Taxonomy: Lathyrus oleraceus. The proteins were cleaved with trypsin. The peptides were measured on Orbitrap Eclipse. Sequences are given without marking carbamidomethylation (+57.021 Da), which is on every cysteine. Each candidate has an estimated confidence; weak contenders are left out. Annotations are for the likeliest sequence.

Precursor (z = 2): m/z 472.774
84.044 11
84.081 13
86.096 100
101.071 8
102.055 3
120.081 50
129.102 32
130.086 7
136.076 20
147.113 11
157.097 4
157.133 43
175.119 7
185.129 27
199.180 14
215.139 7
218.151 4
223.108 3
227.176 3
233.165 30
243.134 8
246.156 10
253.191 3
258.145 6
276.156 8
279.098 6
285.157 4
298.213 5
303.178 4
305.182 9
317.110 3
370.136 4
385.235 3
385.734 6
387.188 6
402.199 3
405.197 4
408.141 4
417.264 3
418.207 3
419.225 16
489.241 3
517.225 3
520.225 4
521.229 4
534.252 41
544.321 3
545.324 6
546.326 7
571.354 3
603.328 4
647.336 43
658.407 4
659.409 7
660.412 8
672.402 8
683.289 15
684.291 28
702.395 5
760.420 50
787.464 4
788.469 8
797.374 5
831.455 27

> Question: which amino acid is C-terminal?
Lysine, i.e. K.

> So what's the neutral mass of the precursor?
By the relation M = (m/z − 1.00728) × 2, M is 943.533 Da.

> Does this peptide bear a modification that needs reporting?
No, none.

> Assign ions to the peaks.
84.081 -> imm. K-NH3, 86.096 -> imm. L/I, 129.102 -> y1-H2O, 130.086 -> y1-NH3, 147.113 -> y1, 157.133 -> a2, 185.129 -> b2, 199.180 -> internal LI-CO, 218.151 -> y2, 227.176 -> internal LI, 298.213 -> b3, 305.182 -> y3, 317.110 -> internal DNS, 402.199 -> y4-NH3, 419.225 -> y4, 517.225 -> y5-NH3, 534.252 -> y5, 647.336 -> y6, 760.420 -> y7, 831.455 -> y8

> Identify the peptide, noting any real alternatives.
LALIDNSAK
Certainty: 99%

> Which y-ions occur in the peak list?
y1, y2, y3, y4, y5, y6, y7 and y8.

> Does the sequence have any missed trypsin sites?
Zero missed sites.

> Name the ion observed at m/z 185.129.
The identity of the m/z 185.129 peak is b2: the first 2 residues (LA), charge 1+.

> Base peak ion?
The peak at m/z 86.096 is the ion imm. L/I, which here means the immonium ion of leucine or isoleucine.